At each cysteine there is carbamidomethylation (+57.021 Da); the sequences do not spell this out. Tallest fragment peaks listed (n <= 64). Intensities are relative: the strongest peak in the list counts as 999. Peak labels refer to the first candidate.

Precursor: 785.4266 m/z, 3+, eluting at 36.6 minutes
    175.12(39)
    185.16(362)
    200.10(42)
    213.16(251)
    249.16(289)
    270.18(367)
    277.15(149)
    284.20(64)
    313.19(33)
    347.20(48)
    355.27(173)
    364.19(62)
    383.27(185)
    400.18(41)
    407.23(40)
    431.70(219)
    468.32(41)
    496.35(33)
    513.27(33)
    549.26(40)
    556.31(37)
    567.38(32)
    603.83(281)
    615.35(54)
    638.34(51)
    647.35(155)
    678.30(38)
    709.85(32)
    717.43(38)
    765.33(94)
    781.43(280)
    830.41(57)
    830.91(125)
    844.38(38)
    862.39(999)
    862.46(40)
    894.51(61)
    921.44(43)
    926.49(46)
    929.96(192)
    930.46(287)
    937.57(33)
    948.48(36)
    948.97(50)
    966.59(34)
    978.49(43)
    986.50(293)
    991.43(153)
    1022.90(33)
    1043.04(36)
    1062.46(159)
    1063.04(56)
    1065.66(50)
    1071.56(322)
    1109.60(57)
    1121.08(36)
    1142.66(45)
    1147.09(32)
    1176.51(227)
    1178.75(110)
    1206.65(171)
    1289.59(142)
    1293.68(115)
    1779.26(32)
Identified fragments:
175.12,y1 +R
347.20,y3 +TA
549.26,y5 +SD
678.30,y6 +E
765.33,y7 +S
862.39,y8 +P
431.70,y8^2
991.43,y9 +E
1062.46,y10 +A
1176.51,y11 +N
1289.59,y12 +I
830.41,y15^2 +LEK
929.96,y17^2 +AQ
986.50,y18^2 +L
1043.04,y19^2 +L
1071.56,y20^2 +G
1121.08,y21^2 +V
213.16,b2 +IV
270.18,b3 +G
383.27,b4 +L
496.35,b5 +L
567.38,b6 +A
937.57,b9 +QLE
1065.66,b10 +K
1178.75,b11 +I
844.38,y8-H2O
921.44,y17-NH3^2
1063.04,y20-NH3^2
185.16,a2
355.27,a4
200.10,int. AQ
284.20,int. GLL
313.19,int. LAQ
930.46,y17^2 iso1
Assignment: IVGLLAQLEKINAEPSESDTAR, 0.99
Chemical formula: C101H172N28O36 | Calculated monoisotopic mass: 2353.2489 Da | Error: +3.8 ppm | Share of listed intensity explained: 68% | From protein: Cytosolic carboxypeptidase 1 (AGTPBP1, Q9UPW5) | Residues the ladder does not order: L8-E9, S18-D19, T20-A21

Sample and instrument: The sample originates from Homo sapiens. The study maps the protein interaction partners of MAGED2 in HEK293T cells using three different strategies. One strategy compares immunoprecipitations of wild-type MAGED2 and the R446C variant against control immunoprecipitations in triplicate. Recorded for this sample: strain: HEK293T; material: cells. The digest was prepared with trypsin. The method of fragmentation was HCD.